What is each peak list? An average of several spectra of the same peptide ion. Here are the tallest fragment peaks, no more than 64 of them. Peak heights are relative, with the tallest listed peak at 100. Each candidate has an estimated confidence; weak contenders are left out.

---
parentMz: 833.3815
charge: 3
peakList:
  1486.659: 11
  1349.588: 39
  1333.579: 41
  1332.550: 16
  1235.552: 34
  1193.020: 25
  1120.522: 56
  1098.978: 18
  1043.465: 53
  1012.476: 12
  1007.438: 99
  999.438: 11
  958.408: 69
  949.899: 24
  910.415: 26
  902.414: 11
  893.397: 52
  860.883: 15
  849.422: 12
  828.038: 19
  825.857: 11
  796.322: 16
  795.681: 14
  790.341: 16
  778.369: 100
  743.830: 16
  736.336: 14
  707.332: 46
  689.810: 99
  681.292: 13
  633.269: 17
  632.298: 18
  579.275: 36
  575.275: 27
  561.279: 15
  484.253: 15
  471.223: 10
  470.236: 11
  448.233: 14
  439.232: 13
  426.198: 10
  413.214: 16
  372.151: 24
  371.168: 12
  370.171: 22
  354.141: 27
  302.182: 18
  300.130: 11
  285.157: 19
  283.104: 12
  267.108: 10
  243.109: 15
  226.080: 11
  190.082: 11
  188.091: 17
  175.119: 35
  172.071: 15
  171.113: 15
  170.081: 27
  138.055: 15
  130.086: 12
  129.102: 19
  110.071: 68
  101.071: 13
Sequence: IGNQAVHEYHNDLNDAQMC(cam)LR
Confidence: high, 99%
Alternatives: none
Elemental formula: C103H160N34O35S2
Monoisotopic mass: 2497.1227 Da
Matched intensity: 72%
Backbone bonds with an ion: 18 of 20
From protein: Type I restriction enzyme EcoKI endonuclease subunit (hsdR, P08956)
Organism: Escherichia coli
Order taken from the database: H7-E8, C19-L20
Peak identities:
101.07	imm(Q)
110.07	imm(H)
171.11	b2+
172.07	internal GN
175.12	y1+
243.11	internal NQ
267.11	internal HE
285.16	b3+
300.13	internal GNQ
371.17	internal GNQA
413.21	b4+
448.23	y3+
484.25	b5+
575.28	b10++
579.28	y4+
632.30	b11++
681.29	b12-NH3++
689.81	b12++
707.33	y5+
743.83	y12++
778.37	y6+
795.68	y20+++
849.42	b8+
860.88	b15++
893.40	y7+
949.90	y15-NH3++
958.41	y15++
999.44	y16-NH3++
1007.44	y8+
1012.48	b9+
1043.47	y17++
1098.98	y18-NH3++
1120.52	y9+
1193.02	y20++
1235.55	y10+
1349.59	y11+
1486.66	y12+

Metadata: Sample organism: Escherichia coli. MS/MS fragmentation: HCD.